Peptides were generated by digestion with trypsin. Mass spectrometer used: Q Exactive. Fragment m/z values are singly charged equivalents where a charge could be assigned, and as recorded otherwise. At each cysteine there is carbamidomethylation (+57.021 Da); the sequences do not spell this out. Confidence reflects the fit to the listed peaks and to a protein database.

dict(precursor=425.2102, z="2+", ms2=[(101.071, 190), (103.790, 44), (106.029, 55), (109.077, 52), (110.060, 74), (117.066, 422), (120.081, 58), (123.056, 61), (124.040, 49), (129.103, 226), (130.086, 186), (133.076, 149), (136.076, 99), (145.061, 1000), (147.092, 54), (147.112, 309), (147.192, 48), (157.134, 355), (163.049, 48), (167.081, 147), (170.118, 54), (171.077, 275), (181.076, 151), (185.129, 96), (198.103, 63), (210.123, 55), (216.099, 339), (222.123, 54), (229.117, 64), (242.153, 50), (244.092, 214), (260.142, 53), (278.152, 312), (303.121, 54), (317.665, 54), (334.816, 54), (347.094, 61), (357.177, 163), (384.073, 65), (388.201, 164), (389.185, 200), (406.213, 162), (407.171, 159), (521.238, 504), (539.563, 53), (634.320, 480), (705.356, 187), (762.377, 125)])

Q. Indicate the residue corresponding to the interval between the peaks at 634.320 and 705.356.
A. gap=71.036; residue=alanine (A); residue mass=71.037

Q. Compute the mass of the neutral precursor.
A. Using (m/z − 1.00728) × 2, the mass is 848.406 Da.

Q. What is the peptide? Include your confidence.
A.
1. SGALDQMK (99%)

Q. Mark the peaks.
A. 101.071 = imm(Q) | 117.066 = a(2) | 129.103 = y(1)-H2O | 130.086 = y(1)-NH3 | 145.061 = b(2) | 147.112 = y(1) | 157.134 = int AL-CO | 185.129 = int AL | 216.099 = b(3) | 229.117 = int LD | 244.092 = int DQ | 260.142 = y(2)-H2O | 278.152 = y(2) | 317.665 = y(5)(2+) | 357.177 = int LDQ | 388.201 = y(3)-H2O | 389.185 = y(3)-NH3 | 406.213 = y(3) | 521.238 = y(4) | 634.320 = y(5) | 705.356 = y(6) | 762.377 = y(7)

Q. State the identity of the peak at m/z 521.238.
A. The peak at m/z 521.238 is assigned to y(4), which represents the last 4 residues (DQMK), charge 1+.

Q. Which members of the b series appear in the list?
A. b2 and b3.

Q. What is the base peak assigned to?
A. m/z 145.061 is b(2): the first 2 residues (SG), charge 1+.

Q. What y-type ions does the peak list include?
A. y1, y2, y3, y4, y5, y6 and y7.